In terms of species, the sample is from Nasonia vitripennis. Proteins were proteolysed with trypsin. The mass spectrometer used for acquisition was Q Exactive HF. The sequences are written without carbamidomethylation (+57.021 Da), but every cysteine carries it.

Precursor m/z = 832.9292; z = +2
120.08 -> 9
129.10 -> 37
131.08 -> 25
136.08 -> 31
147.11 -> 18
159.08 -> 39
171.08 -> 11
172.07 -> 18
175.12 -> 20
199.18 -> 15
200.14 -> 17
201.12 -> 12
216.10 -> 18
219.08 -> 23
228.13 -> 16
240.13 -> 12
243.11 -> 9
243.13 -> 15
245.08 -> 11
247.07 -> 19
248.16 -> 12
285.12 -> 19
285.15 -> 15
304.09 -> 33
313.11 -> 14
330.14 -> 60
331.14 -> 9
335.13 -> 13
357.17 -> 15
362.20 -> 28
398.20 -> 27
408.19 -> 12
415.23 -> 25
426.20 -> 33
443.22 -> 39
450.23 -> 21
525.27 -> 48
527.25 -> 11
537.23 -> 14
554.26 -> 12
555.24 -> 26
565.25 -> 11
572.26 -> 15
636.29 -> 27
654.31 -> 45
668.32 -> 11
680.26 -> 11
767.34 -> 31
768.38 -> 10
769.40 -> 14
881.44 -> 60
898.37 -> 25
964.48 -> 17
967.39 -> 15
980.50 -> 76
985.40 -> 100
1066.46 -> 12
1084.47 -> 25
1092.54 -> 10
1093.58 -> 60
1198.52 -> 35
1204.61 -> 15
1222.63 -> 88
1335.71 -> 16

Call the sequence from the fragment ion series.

From precursor m/z 832.9292 and charge 2+, the neutral mass comes to 1663.844 Da.

From a start of water plus a proton (19.018), the y ions read from the C-terminal end:
y1 147.11: +128.09 = K
y2 248.16: +101.05 = T
y3 362.20: +114.04 = N
y4 525.27: +163.07 = Y
y5 654.31: +129.04 = E
y7 881.44: +227.13 = maybe A + R, or L/I + N, or Q + V; order not shown
y8 980.50: +99.06 = V
y9 1093.58: +113.08 = L/I
y10 1222.63: +129.05 = E
y11 1335.71: +113.08 = L/I
How far from the last y ion to MH+? 329.14 = an unassigned stretch

From a start of one proton (1.007), the b ions read from the N-terminal end:
b2 159.08: +158.07 = maybe A + S, or G + T; order not shown
b3 216.10: +57.02 = G
b4 330.14: +114.04 = N
b5 443.22: +113.08 = L/I
b6 572.26: +129.04 = E

Combined: <158.07>GNLELV<227.13>EYNTK. These steps give only the mass of each gap. L stands for leucine or isoleucine, which have the same mass.

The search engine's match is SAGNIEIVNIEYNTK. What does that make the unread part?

- SA: calculated 158.069, observed 158.07
- NI: calculated 227.127, observed 227.13
Total: 1663.842 Da calculated, 1663.844 Da from the precursor.

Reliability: almost certain
Fragment matches: 129.10 [y1-H2O]; 131.08 [a2]; 136.08 [Imm-Y]; 147.11 [y1]; 159.08 [b2]; 172.07 [internal GN]; 200.14 [internal NI-CO]; 216.10 [b3]; 228.13 [internal NI]; 243.11 [internal AGN]; 243.13 [internal IE]; 248.16 [y2]; 285.15 [internal GNI]; 313.11 [b4-NH3]; 330.14 [b4]; 357.17 [internal NIE]; 362.20 [y3]; 415.23 [a5]; 426.20 [b5-NH3]; 443.22 [b5]; 525.27 [y4]; 554.26 [b6-H2O]; 555.24 [b6-NH3]; 572.26 [b6]; 636.29 [y5-H2O]; 654.31 [y5]; 668.32 [b7-NH3]; 881.44 [y7]; 980.50 [y8]; 1093.58 [y9]; 1204.61 [y10-H2O]; 1222.63 [y10]; 1335.71 [y11]
Further peaks fit a co-eluting peptide: DMGYNVSMMADSTSR (2+, m/z 832.84): 175.12 [y1]; 247.07 [b2]; 304.09 [b3]; 450.23 [y4]; 565.25 [y5]; 898.37 [y8]; 985.40 [y9]; 1084.47 [y10]; 1198.52 [y11]